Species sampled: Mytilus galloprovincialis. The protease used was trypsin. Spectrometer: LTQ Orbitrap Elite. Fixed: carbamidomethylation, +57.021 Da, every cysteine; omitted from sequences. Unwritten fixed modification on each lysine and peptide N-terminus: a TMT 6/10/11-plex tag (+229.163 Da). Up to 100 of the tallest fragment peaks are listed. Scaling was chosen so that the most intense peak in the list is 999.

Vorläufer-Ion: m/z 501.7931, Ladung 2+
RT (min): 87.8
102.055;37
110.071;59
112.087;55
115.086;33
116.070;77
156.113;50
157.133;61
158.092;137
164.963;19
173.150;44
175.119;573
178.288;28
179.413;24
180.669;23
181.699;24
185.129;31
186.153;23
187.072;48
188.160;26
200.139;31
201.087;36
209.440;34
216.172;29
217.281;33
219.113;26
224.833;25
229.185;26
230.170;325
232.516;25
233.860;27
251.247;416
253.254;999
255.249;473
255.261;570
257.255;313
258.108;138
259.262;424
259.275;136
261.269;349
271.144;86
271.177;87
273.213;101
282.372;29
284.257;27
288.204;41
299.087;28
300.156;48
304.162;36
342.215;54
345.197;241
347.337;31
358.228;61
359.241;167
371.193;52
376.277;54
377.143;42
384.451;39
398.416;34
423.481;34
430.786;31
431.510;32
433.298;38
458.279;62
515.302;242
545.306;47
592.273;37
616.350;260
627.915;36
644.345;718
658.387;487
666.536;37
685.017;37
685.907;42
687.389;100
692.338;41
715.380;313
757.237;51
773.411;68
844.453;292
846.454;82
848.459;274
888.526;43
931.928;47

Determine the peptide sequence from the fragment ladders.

Precursor record: m/z 501.7931 | charge 2+ | neutral mass 1001.572 Da.

y series, read from the C-terminus, beginning at water plus a proton (19.018):
y1 175.119: +156.101 = R
y2 288.204: +113.085 = L/I
y3 359.241: +71.037 = A
y 545.306: +186.065 = a gap that fits W, or A + D, or E + G (order open)
y 658.387: +113.081 = L/I
MH+ - last y ion: 344.19 = D with the terminal +229.16

b ions in order from the N-terminus, measured from a proton (1.007):
b1 345.197: +344.190 = D with the terminal +229.16
b2 458.279: +113.082 = L/I
b3 515.302: +57.023 = G
b4 644.345: +129.043 = E
b5 715.380: +71.035 = A
From the last b ion to the whole peptide (MH+ - H2O): 269.19 = a gap that fits L/I + R (order open)

The match is the peptide DLGEALR. Its calculated mass is 1001.571 Da. Note that the steps do not separate L from I.

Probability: 0.98
Peak identities:
mz,ion
102.055,E immonium
112.087,R-NH3 immonium
158.092,y1-NH3
175.119,y1
230.170,tag ion
258.108,int GEA
271.177,y2-NH3
288.204,y2
300.156,int LGE
342.215,y3-NH3
345.197,b1
359.241,y3
371.193,int LGEA
458.279,b2
515.302,b3
545.306,y5
616.350,a4
644.345,b4
658.387,y6
687.389,a5
715.380,b5